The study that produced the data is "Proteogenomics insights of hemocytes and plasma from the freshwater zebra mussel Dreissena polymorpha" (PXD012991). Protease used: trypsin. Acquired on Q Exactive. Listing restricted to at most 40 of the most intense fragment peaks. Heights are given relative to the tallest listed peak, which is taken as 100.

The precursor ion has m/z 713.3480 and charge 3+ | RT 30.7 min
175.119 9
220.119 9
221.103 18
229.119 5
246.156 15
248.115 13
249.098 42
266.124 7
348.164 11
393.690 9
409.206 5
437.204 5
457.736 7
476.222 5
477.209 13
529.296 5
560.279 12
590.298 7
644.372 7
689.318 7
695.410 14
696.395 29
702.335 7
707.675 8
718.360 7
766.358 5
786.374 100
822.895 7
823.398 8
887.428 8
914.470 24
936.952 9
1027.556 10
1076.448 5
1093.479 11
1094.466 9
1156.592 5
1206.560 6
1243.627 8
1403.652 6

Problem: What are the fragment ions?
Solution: 175.12 = y1; 246.16 = y2; 560.28 = y5; 689.32 = y6; 786.37 = y7; 393.69 = y7++; 914.47 = y8; 457.74 = y8++; 1027.56 = y9; 1156.59 = y10; 1243.63 = y11; 1403.65 = y12; 702.34 = y12++; 766.36 = y13++; 822.90 = y14++; 887.43 = y15++; 936.95 = y16++; 266.12 = b2; 248.12 = b2-H2O; 249.10 = b2-NH3; 348.16 = b3-NH3; 476.22 = b4-H2O; 477.21 = b4-NH3; 590.30 = b5-NH3; 718.36 = b6-NH3; 1093.48 = b9-H2O; 1094.47 = b9-NH3; 1206.56 = b10-H2O; 707.68 = parent-NH3+++; 229.12 = internal-VE; 823.40 = y14++ isotope

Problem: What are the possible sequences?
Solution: {"QHVELQC(+57.02)SEIKPEANEAR": "99%"}

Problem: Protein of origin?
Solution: Uncharacterized protein (DPMN_143675, A0A9D4GE57), residues 257 to 274; number of other genes with the same peptide: 1.

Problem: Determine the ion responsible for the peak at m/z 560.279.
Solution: m/z: 560.279 | Ion: y5 | Description: the last 5 residues (ANEAR), charge 1+

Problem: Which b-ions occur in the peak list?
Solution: b2.